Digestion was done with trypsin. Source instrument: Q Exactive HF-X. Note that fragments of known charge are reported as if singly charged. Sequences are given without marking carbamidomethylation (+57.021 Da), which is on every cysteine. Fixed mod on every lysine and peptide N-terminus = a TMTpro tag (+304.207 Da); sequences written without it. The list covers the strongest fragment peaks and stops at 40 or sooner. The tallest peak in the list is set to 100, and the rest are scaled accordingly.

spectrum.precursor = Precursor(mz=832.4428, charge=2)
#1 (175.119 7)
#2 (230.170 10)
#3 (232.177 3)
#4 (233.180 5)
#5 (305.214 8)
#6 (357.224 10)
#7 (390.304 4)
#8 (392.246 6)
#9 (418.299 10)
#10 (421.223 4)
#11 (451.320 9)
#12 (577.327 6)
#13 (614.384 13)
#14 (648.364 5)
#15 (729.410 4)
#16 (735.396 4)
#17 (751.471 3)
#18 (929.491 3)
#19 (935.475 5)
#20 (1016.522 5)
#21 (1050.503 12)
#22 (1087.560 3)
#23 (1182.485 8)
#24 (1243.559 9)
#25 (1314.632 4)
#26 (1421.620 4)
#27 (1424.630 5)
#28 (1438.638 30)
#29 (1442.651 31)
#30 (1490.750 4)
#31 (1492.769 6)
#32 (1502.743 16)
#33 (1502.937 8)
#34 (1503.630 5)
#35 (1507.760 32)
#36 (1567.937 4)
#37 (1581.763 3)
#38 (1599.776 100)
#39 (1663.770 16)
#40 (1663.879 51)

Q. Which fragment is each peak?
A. 451.32 y1; 614.38 y2; 729.41 y3; 929.49 y5; 1016.52 y6; 1087.56 y7; 392.25 b1; 577.33 b3; 648.36 b4; 735.40 b5; 935.48 b7; 1050.50 b8; 1663.88 parent; 305.21 cleaved tag

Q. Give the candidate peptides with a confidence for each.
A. SGQASAEDYK (99%)